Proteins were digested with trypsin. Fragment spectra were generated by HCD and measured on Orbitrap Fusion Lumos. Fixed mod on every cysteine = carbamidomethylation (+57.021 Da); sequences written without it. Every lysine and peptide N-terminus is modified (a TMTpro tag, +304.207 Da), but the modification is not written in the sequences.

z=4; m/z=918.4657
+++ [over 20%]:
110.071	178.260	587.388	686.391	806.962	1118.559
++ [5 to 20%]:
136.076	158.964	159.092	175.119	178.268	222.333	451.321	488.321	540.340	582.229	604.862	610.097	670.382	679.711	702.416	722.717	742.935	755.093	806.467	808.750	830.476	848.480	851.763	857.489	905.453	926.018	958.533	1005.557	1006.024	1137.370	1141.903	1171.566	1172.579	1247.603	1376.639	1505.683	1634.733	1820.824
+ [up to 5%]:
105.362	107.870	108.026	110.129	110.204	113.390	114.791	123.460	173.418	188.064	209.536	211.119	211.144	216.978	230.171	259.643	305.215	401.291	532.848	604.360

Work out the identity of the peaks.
{"y1": 175.12, "y3": 401.29, "y4": 488.32, "y5": 587.39, "y6": 702.42, "y7": 830.48, "y8": 958.53, "y9": 1118.56, "y10": 1247.60, "y11": 1376.64, "y12": 1505.68, "y13": 1634.73, "y14": 1820.82, "b4 2+": 540.34, "b5 2+": 604.86, "b6 2+": 686.39, "b7 2+": 742.94, "b8 2+": 806.96, "b9 2+": 857.49, "b10 2+": 926.02, "b11 3+": 679.71, "b12 3+": 722.72, "b14 3+": 808.75, "b15 3+": 851.76, "b9-H2O 2+": 848.48, "HWEE internal": 582.23, "immonium H": 110.07, "immonium Y": 136.08, "immonium W": 159.09, "whole tag": 305.22}

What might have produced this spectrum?
ENVKEYLQTHWEEEECQQDVSLLR
Probability correct: 99%